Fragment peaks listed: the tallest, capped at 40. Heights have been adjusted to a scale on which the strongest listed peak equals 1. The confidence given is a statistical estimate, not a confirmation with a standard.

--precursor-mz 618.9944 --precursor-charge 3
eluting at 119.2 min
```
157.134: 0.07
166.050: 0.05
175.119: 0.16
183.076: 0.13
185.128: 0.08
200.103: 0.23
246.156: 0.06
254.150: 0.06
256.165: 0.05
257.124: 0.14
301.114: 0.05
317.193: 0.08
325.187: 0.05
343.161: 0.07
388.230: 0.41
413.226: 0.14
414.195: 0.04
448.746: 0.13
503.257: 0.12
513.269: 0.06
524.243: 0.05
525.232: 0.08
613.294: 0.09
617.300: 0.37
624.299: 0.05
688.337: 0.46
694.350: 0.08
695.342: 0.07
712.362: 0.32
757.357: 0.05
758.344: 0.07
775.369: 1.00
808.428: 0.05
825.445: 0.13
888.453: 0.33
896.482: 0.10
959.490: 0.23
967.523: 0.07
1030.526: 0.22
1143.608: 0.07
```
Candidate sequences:
- AQGLGDAVIAALSANDAAAR	almost certain
Elemental formula: C77H131N25O28; Precursor error: +1.0 ppm; Share of listed intensity explained: 90%; Protein match: Tetratricopeptide repeat-like domain-containing protein (SPO2330, Q5LR02); Location: 91-110; Organism: Ruegeria pomeroyi; Observed mass: 1853.961 Da
Fragment matches:
775.369  y8
688.337  y7
388.230  y4
617.300  y6
888.453  y9
712.362  b8
200.103  b2
959.490  y10
1030.526  y11
175.119  y1
257.124  b3
183.076  b2-NH3
825.445  b9
503.257  y5
896.482  b10
613.294  b7
525.232  b6-NH3
185.128  int IA
317.193  y3
694.350  b8-H2O
758.344  y8-NH3
695.342  b8-NH3
967.523  b11
343.161  int GLGD
1143.608  y12
157.134  int IA-CO
246.156  y2
256.165  int IAA
301.114  int AND
757.357  y8-H2O
524.243  b6-H2O

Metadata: Species listed for the study: Alteromonas macleodii and Ruegeria pomeroyi DSS-3. Enzyme used for proteolysis: trypsin. Acquisition instrument: Orbitrap Fusion.